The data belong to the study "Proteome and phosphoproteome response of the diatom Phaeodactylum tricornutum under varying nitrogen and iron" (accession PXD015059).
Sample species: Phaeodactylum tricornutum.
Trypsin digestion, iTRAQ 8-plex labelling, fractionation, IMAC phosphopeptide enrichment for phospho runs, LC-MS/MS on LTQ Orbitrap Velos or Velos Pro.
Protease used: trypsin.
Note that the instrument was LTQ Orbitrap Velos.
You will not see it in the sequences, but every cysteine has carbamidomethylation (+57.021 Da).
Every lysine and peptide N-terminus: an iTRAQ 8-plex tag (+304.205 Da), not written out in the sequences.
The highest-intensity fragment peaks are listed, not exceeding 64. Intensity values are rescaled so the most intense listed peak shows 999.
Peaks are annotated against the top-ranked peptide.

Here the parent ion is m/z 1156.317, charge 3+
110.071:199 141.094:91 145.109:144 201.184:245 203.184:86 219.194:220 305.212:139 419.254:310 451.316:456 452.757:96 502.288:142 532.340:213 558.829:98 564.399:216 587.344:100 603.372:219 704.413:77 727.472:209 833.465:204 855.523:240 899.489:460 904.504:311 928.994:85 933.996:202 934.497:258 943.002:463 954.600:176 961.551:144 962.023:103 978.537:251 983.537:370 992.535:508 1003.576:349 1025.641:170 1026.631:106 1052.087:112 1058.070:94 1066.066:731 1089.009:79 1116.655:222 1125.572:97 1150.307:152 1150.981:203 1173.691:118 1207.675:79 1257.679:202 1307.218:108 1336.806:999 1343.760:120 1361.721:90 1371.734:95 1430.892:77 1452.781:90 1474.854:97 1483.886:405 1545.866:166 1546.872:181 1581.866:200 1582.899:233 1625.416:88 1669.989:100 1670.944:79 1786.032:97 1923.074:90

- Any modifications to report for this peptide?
  No reportable modification.

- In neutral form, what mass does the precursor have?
  First m/z − 1.00728, then × 3: 3465.929 Da.

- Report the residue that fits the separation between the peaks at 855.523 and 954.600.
  The distance between the peaks is 99.077, which fits the residue mass of valine (V), 99.068.

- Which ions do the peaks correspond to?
  451.316 y1 +K, 564.399 y2 +L, 727.472 y3 +Y, 855.523 y4 +Q, 954.600 y5 +V, 1025.641 y6 +A, 1336.806 y9 +PTL, 1483.886 y10 +F, 1669.989 y12 +SV, 961.551 y14²⁺ +HD, 419.254 b1 +N, 532.340 b2 +L, 603.372 b3 +A, 704.413 b4 +T, 833.465 b5 +E, 904.504 b6 +A, 1003.576 b7 +V, 1116.655 b8 +L, 1173.691 b9 +G, 1474.854 b12 +STI, 1545.866 b13 +A, 899.489 b15²⁺ +HD, 943.002 b16²⁺ +S, 992.535 b17²⁺ +V, 1066.066 b18²⁺ +F, 1343.760 b11-H2O, 933.996 b16-H2O²⁺, 934.497 b16-NH3²⁺, 983.537 b17-H2O²⁺, 1361.721 b24-H2O²⁺, 1150.307 precursor-H2O³⁺, 110.071 immonium H, 305.212 tag ion, 1546.872 b13+i

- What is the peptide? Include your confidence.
  NLATEAVLGSTIAHDSVFPTLAVQYLK (confidence 99%)

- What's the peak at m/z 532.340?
  You are looking at b2 at m/z 532.340, which corresponds to the first 2 residues (NL), charge 1+.

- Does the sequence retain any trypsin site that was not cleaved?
  No missed sites.

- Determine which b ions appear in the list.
  b1, b2, b3, b4, b5, b6, b7, b8, b9, b12, b13, b15, b16, b17 and b18.

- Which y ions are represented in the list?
  y1, y2, y3, y4, y5, y6, y9, y10, y12 and y14.